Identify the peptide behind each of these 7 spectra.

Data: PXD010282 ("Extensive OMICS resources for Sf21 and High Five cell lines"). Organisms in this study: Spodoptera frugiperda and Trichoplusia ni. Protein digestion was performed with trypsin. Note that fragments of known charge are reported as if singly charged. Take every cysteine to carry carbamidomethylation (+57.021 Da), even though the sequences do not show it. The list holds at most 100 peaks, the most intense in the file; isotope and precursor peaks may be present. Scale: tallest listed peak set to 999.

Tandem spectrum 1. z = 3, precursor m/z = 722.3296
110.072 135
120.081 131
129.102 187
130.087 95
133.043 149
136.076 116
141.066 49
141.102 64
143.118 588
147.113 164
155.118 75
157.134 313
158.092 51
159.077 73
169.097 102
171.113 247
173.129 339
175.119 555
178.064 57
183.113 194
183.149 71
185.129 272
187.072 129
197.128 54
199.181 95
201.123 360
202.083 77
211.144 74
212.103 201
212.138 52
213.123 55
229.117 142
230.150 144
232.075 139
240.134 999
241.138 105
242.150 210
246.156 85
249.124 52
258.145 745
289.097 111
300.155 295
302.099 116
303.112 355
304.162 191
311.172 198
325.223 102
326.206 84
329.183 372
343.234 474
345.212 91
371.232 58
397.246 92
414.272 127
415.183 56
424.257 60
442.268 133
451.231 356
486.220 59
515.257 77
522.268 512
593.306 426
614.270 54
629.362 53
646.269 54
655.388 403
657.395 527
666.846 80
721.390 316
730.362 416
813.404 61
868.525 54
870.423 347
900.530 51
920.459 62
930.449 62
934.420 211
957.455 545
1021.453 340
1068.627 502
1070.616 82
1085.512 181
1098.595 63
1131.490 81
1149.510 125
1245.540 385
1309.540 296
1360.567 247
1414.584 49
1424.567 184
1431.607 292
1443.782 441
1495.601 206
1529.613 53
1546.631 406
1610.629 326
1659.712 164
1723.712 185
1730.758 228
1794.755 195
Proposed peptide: LSGIALDADCQSGM(+15.99)HAAFER (confidence 99%)
Measured neutral mass: 2163.967 Da | Order taken from the database: L1-S2, G13-M14
Peak labels: 110.072 is imm(H) | 120.081 is imm(F) | 133.043 is imm(C(cam)) | 158.092 is y1-NH3 | 173.129 is a2 | 175.119 is y1 | 183.113 is b2-H2O | 201.123 is b2 | 230.150 is a3 | 240.134 is b3-H2O | 241.138 is b3-H2O 13C | 242.150 is int. GIA | 258.145 is b3 | 300.155 is int. ALD | 302.099 is int. DAD | 304.162 is y2 | 329.183 is int. SGIA | 343.234 is a4 | 371.232 is b4 | 414.272 is a5 | 415.183 is int. LDAD | 424.257 is b5-H2O | 442.268 is b5 | 451.231 is y3 | 522.268 is y4 | 593.306 is y5 | 646.269 is y11-H2O²⁺ | 730.362 is y6 | 813.404 is y7-CH4SO | 870.423 is y8-CH4SO | 934.420 is y8 | 957.455 is y9-CH4SO | 1021.453 is y9 | 1085.512 is y10-CH4SO | 1149.510 is y10 | 1245.540 is y11-CH4SO | 1309.540 is y11 | 1360.567 is y12-CH4SO | 1424.567 is y12 | 1431.607 is y13-CH4SO | 1495.601 is y13 | 1546.631 is y14-CH4SO | 1610.629 is y14 | 1659.712 is y15-CH4SO | 1723.712 is y15 | 1730.758 is y16-CH4SO | 1794.755 is y16

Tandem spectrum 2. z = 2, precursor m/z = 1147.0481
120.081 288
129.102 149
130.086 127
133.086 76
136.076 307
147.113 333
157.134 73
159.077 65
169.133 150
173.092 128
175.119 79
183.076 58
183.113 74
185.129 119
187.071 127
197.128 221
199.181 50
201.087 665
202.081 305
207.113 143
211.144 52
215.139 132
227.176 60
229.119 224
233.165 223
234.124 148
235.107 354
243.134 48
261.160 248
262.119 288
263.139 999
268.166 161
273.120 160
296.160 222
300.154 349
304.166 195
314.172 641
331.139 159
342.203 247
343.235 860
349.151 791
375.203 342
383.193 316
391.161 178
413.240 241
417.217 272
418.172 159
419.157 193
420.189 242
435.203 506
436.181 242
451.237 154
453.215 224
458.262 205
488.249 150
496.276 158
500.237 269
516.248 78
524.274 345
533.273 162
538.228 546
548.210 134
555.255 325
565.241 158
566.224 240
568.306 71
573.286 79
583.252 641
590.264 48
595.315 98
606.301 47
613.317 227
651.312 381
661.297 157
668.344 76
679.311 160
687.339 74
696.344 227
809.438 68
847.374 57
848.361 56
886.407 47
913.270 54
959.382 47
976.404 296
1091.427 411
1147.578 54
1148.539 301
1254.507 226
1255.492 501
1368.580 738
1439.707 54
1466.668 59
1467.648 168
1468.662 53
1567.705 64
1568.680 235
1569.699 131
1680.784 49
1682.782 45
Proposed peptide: EALLDALTVLYDECNDDPVK (confidence 99%)
Measured neutral mass: 2292.082 Da | Order taken from the database: E1-A2, L4-A6, V9-L10, P18-V19
Peak labels: 129.102 is y1-H2O | 130.086 is y1-NH3 | 136.076 is imm(Y) | 147.113 is y1 | 173.092 is a2 | 183.076 is b2-H2O | 201.087 is b2 | 296.160 is b3-H2O | 300.154 is int. LDA | 314.172 is b3 | 342.203 is int. LLD | 343.235 is y3 | 413.240 is int. ALLD | 458.262 is y4 | 524.274 is b5-H2O | 573.286 is y5 | 595.315 is b6-H2O | 613.317 is b6 | 687.339 is y6 | 809.438 is b8-H2O | 847.374 is y7 | 959.382 is y8-NH3 | 976.404 is y8 | 1091.427 is y9 | 1254.507 is y10 | 1466.668 is y12 | 1567.705 is y13 | 1680.784 is y14

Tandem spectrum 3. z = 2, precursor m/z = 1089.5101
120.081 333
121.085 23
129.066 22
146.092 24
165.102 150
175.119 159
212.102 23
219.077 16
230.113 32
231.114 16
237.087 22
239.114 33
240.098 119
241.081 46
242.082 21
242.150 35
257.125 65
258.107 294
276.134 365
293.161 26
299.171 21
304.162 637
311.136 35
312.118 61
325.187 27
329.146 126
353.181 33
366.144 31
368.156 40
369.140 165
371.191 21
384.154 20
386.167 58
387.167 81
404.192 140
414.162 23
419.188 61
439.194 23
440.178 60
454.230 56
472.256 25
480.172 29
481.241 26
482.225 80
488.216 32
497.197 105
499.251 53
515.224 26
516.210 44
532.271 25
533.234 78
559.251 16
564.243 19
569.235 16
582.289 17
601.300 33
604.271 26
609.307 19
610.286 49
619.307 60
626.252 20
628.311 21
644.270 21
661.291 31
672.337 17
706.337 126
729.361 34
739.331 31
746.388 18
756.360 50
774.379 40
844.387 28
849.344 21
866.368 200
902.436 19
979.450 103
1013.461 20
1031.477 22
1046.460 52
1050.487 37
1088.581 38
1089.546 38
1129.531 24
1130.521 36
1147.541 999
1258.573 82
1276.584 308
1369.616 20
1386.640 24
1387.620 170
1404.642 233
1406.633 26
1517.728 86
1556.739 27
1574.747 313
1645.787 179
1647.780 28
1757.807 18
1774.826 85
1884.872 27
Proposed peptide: FQQEAGLQEPALCSSLDER (confidence 99%)
Measured neutral mass: 2177.006 Da | Order taken from the database: F1-Q2
Peak labels: 120.081 is imm(F) | 121.085 is imm(F) 13C | 129.066 is int. AG | 175.119 is y1 | 230.113 is int. QE-CO | 240.098 is int. QE-H2O | 242.150 is int. LQ | 257.125 is int. QQ | 258.107 is int. QE | 276.134 is b2 | 299.171 is int. GLQ | 304.162 is y2 | 311.136 is int. QEA-H2O | 329.146 is int. QEA | 353.181 is int. LQE-H2O | 368.156 is int. QQE-H2O | 371.191 is int. LQE | 386.167 is int. QQE | 387.167 is b3-NH3 | 404.192 is b3 | 419.188 is y3 | 515.224 is b4-H2O | 516.210 is b4-NH3 | 532.271 is y4 | 533.234 is b4 | 604.271 is b5 | 619.307 is y5 | 644.270 is b6-NH3 | 661.291 is b6 | 706.337 is y6 | 746.388 is a7 | 756.360 is b7-H2O | 774.379 is b7 | 849.344 is y7-NH3 | 866.368 is y7 | 902.436 is b8 | 979.450 is y8 | 1013.461 is b9-H2O | 1031.477 is b9 | 1050.487 is y9 | 1129.531 is y10-H2O | 1130.521 is y10-NH3 | 1147.541 is y10 | 1258.573 is y11-H2O | 1276.584 is y11 | 1386.640 is y12-H2O | 1387.620 is y12-NH3 | 1404.642 is y12 | 1517.728 is y13 | 1556.739 is y14-H2O | 1574.747 is y14 | 1645.787 is y15 | 1757.807 is y16-NH3 | 1774.826 is y16 | 1884.872 is y17-H2O

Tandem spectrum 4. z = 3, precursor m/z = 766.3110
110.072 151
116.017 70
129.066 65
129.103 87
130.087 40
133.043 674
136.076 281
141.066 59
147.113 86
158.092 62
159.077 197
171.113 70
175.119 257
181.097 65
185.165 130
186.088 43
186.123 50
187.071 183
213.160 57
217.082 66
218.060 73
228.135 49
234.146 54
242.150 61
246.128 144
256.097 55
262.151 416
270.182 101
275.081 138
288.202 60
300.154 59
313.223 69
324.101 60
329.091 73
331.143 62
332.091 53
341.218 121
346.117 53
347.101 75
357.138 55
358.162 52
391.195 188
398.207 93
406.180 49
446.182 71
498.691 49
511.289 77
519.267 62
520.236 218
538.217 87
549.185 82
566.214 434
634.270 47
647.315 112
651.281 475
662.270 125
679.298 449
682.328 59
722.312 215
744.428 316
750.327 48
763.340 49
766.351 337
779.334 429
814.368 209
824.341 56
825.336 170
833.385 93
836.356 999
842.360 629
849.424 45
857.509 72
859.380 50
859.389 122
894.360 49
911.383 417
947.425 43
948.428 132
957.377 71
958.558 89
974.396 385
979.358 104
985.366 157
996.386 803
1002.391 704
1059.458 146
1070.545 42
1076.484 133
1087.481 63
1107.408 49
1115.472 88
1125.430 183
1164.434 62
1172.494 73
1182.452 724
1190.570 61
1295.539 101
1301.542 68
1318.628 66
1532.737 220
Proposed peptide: CPNGHIYCIGECGGAMEESR (confidence 98%)
Measured neutral mass: 2295.911 Da | Order taken from the database: C1-H5
Peak labels: 110.072 is imm(H) | 129.066 is int. GA | 133.043 is a1 | 136.076 is imm(Y) | 158.092 is y1-NH3 | 159.077 is int. GE-CO | 171.113 is int. IG | 175.119 is y1 | 186.088 is int. GGA | 187.071 is int. GE | 217.082 is int. ES | 218.060 is int. CG | 262.151 is y2 | 275.081 is int. CGG | 300.154 is int. IGE | 324.101 is int. YC | 329.091 is int. GEC-H2O | 331.143 is b6-H2O²⁺ | 346.117 is int. CGGA | 347.101 is int. GEC | 391.195 is y3 | 406.180 is int. PNGH | 498.691 is y9²⁺ | 519.267 is int. PNGHI | 520.236 is y4 | 538.217 is a5 | 549.185 is b5-NH3 | 566.214 is b5 | 651.281 is y5 | 662.270 is b6-NH3 | 679.298 is b6 | 682.328 is int. PNGHIY | 722.312 is y6 | 779.334 is y7 | 814.368 is a7 | 824.341 is b7-H2O | 825.336 is b7-NH3 | 836.356 is y8 | 842.360 is b7 | 974.396 is a8 | 979.358 is y9-NH3 | 985.366 is b8-NH3 | 996.386 is y9 | 1002.391 is b8 | 1087.481 is a9 | 1107.408 is y10-H2O | 1115.472 is b9 | 1125.430 is y10 | 1164.434 is y11-H2O | 1172.494 is b10 | 1182.452 is y11 | 1295.539 is y12 | 1301.542 is b11

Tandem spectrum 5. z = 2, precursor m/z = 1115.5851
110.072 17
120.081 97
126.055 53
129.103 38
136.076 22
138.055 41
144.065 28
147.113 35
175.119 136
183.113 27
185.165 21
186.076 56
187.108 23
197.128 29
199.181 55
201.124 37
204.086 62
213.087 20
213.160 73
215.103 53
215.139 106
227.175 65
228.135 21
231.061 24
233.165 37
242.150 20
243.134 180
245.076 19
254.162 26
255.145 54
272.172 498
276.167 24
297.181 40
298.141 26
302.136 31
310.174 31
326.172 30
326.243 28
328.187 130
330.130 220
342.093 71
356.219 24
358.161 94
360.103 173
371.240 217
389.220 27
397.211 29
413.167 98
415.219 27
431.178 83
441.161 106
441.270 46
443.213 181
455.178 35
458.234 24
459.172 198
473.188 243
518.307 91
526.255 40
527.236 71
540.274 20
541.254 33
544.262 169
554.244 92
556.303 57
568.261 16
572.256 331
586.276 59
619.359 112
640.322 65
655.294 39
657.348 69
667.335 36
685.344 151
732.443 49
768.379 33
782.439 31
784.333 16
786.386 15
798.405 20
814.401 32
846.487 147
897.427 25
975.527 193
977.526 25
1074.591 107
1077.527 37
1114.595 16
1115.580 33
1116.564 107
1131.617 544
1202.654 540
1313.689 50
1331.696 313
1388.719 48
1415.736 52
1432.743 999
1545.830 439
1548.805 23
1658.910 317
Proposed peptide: IEDDVLITEAGVENLTFVPR (confidence 99%)
Measured neutral mass: 2229.156 Da | Order taken from the database: I1-E2
Peak labels: 120.081 is imm(F) | 175.119 is y1 | 185.165 is int. VL-CO | 187.108 is int. DV-CO | 197.128 is int. VP | 199.181 is int. LI-CO | 213.160 is int. VL | 215.103 is int. DV | 215.139 is a2 | 227.175 is int. LI | 228.135 is int. NL | 231.061 is int. DD | 243.134 is b2 | 245.076 is int. ED | 254.162 is y2-H2O | 255.145 is y2-NH3 | 272.172 is y2 | 302.136 is int. TEA | 326.243 is int. VLI | 328.187 is int. DVL | 330.130 is int. DDV | 342.093 is int. EDD-H2O | 358.161 is b3 | 360.103 is int. EDD | 371.240 is y3 | 415.219 is int. ITEA | 441.270 is int. DVLI | 443.213 is int. DDVL | 455.178 is b4-H2O | 459.172 is int. EDDV | 473.188 is b4 | 518.307 is y4 | 544.262 is a5 | 554.244 is b5-H2O | 572.256 is b5 | 619.359 is y5 | 657.348 is y12-H2O²⁺ | 667.335 is b6-H2O | 685.344 is b6 | 732.443 is y6 | 846.487 is y7 | 975.527 is y8 | 1074.591 is y9 | 1115.580 is p²⁺ | 1131.617 is y10 | 1202.654 is y11 | 1313.689 is y12-H2O | 1331.696 is y12 | 1432.743 is y13 | 1545.830 is y14 | 1658.910 is y15

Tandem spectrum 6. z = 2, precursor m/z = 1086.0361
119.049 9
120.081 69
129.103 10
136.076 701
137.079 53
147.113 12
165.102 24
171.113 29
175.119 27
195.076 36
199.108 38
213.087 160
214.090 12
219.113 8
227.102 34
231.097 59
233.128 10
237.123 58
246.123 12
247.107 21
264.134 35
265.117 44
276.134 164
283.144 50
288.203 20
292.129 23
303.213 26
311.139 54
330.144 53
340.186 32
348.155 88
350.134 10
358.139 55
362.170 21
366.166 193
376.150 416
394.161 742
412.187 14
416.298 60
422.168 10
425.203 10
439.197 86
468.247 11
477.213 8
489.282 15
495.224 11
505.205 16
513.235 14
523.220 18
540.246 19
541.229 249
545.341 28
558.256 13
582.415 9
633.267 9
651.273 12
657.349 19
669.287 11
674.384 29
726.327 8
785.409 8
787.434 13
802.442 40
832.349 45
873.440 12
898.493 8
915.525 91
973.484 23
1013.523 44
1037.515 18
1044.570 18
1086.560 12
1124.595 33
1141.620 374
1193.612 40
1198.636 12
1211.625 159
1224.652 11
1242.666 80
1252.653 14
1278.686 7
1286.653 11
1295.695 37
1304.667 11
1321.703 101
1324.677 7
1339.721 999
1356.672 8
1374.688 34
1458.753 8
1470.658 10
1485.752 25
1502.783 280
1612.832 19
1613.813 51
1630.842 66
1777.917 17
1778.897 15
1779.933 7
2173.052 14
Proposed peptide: (+42.01)-STYFQYPTPELQEELRK (confidence 99%)
Measured neutral mass: 2170.058 Da | Order taken from the database: S1-T2
Peak labels: 120.081 is imm(F) | 129.103 is y1-H2O | 136.076 is imm(Y) | 137.079 is imm(Y) 13C | 147.113 is y1 | 171.113 is int. PT-CO | 199.108 is int. PT | 213.087 is b2-H2O | 214.090 is b2-H2O 13C | 227.102 is int. PE | 231.097 is b2 | 237.123 is int. TY-CO | 247.107 is int. TY-H2O | 264.134 is int. QY-CO | 265.117 is int. TY | 276.134 is int. FQ | 283.144 is int. YF-CO | 292.129 is int. QY | 303.213 is y2 | 311.139 is int. YF | 340.186 is int. PEL | 362.170 is int. YPT | 366.166 is a3 | 376.150 is b3-H2O | 394.161 is b3 | 412.187 is int. TYF | 416.298 is y3 | 425.203 is int. PTPE | 439.197 is int. YFQ | 468.247 is int. PELQ | 513.235 is a4 | 523.220 is b4-H2O | 540.246 is int. TYFQ | 541.229 is b4 | 545.341 is y4 | 651.273 is b5-H2O | 669.287 is b5 | 674.384 is y5 | 726.327 is int. PELQEE | 785.409 is y6-NH3 | 802.442 is y6 | 832.349 is b6 | 898.493 is y7-NH3 | 915.525 is y7 | 1044.570 is y8 | 1124.595 is y9-NH3 | 1141.620 is y9 | 1224.652 is y10-H2O | 1242.666 is y10 | 1321.703 is y11-H2O | 1339.721 is y11 | 1485.752 is y12-NH3 | 1502.783 is y12 | 1612.832 is y13-H2O | 1613.813 is y13-NH3 | 1630.842 is y13 | 1777.917 is y14

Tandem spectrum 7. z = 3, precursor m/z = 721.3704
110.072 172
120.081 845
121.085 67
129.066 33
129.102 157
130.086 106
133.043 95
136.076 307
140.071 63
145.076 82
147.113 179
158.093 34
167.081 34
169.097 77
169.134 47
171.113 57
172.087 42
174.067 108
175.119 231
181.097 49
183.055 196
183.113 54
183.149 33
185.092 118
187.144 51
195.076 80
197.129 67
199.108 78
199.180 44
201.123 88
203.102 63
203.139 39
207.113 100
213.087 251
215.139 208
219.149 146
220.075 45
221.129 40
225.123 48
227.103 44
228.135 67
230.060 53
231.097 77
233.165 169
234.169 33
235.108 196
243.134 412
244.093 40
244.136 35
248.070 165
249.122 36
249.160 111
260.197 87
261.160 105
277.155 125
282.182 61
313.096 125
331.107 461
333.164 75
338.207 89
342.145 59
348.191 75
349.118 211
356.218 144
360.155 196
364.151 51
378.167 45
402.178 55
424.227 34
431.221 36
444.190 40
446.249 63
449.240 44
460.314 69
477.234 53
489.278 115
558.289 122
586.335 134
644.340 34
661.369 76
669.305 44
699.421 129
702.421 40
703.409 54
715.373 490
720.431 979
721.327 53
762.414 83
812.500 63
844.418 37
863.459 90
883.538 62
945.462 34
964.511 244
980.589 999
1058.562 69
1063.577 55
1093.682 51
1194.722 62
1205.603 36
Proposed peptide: LFYLIHEAAM(+15.99)LEPESQVR (confidence 99%)
Measured neutral mass: 2161.089 Da | Order taken from the database: L1-F2, L4-A9, P13-E14, S15-V17
Peak labels: 110.072 is imm(H) | 120.081 is imm(F) | 121.085 is imm(F) 13C | 136.076 is imm(Y) | 158.093 is y1-NH3 | 175.119 is y1 | 233.165 is a2 | 234.169 is a2 13C | 261.160 is b2 | 424.227 is b3 | 489.278 is y4 | 715.373 is y6 | 844.418 is y7 | 1058.562 is b9 | 1205.603 is b10